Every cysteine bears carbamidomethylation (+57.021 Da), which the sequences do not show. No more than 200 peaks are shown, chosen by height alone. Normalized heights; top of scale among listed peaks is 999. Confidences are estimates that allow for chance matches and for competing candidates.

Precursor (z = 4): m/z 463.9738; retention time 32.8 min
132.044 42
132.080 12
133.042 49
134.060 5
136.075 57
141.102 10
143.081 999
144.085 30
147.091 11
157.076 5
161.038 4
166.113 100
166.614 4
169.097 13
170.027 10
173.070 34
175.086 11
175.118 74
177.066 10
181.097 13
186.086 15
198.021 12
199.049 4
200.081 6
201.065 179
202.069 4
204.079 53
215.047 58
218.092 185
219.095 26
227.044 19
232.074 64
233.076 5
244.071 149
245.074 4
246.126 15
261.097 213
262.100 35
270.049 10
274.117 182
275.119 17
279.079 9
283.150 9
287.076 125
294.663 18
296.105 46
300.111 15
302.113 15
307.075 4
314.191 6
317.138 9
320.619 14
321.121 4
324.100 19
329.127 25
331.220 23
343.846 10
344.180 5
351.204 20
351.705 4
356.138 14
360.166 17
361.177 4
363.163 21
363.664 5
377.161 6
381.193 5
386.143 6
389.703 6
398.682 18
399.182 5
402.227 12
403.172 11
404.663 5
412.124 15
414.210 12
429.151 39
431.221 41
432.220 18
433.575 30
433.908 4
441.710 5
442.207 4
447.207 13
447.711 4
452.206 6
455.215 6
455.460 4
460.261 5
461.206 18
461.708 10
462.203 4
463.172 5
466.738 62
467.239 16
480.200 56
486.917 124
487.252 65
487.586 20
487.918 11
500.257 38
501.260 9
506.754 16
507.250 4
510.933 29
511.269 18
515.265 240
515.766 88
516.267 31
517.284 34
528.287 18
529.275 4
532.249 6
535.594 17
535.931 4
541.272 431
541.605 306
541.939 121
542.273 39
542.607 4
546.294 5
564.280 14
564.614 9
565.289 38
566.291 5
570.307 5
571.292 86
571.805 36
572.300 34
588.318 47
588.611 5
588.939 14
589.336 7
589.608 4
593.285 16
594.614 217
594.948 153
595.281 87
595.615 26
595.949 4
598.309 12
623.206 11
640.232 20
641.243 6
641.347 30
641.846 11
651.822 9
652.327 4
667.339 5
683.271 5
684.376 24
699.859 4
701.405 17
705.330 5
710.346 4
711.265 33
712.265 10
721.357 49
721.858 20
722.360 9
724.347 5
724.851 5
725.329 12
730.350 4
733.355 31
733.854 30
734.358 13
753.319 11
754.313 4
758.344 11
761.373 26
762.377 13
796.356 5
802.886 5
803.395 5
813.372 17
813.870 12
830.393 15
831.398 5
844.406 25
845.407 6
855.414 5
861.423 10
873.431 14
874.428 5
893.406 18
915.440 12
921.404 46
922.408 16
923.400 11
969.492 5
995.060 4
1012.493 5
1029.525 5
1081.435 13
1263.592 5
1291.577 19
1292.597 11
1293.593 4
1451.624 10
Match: ACYCRIPACIAGERR
Confidence: 99%
Mods: only the fixed ones; Elemental formula: C75H125N27O22S3; Monoisotopic mass: 1851.8655 Da; Mass error: +0.3 ppm; Bonds covered: 14 of 14; From protein: Neutrophil defensin 1 (DEFA1, P59665); Protein's organism: Homo sapiens; Observed mass: 1851.866 Da
Peak assignments:
133.042	Imm-C(cam)
136.075	Imm-Y
141.102	internal-PA-CO
166.113	y2 2+
166.614	y2 2+ isotope
169.097	internal-PA
175.118	y1
204.079	a2
232.074	b2
233.076	b2 isotope
294.663	y5 2+
296.105	internal-CY-CO
314.191	y2-NH3
317.138	internal-CR
324.100	internal-CY
329.127	internal-PAC
331.220	y2
343.846	y9 3+
344.180	y9 3+ isotope
351.204	y6 2+
351.705	y6 2+ isotope
356.138	b5 2+
414.210	internal-AGER
431.221	y7 2+
433.575	y11 3+
433.908	y11 3+ isotope
442.207	internal-IPAC
460.261	y3
461.206	b7 2+
461.708	b7 2+ isotope
466.738	y8 2+
467.239	y8 2+ isotope
480.200	internal-YCR
486.917	y12 3+
487.252	y12 3+ isotope
487.586	y12 3+ 2nd isotope
487.918	y12 3+ 3rd isotope
500.257	y4-NH3
501.260	y4-NH3 isotope
506.754	y9-NH3 2+
515.265	y9 2+
515.766	y9 2+ isotope
516.267	y9 2+ 2nd isotope
517.284	y4
541.272	y13 3+
541.605	y13 3+ isotope
541.939	y13 3+ 2nd isotope
542.273	y13 3+ 3rd isotope
570.307	y5-H2O
571.292	y5-NH3
571.805	y10 2+
572.300	y5-NH3 isotope
588.318	y5
593.285	internal-YCRI
594.614	y14 3+
594.948	y14 3+ isotope
595.281	y14 3+ 2nd isotope
595.615	y14 3+ 3rd isotope
640.232	internal-CYCR
641.347	y11-NH3 2+
641.846	y11-NH3 2+ isotope
683.271	a5
684.376	y6-NH3
701.405	y6
711.265	b5
712.265	b5 isotope
721.357	y12-NH3 2+
721.858	y12-NH3 2+ isotope
722.360	y12-NH3 2+ 2nd isotope
753.319	b13-NH3 2+
802.886	y13-NH3 2+
803.395	y13-NH3 2+ isotope
844.406	y7-NH3
845.407	y7-NH3 isotope
893.406	a7
915.440	y8-NH3
921.404	b7
922.408	b7 isotope
1012.493	y9-NH3
1029.525	y9

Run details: organism=Homo sapiens. Conditions of this sample: material: urine; method: MStern blot, Q Exactive, 75 min gradient, DDA. Fragmentation was done with HCD.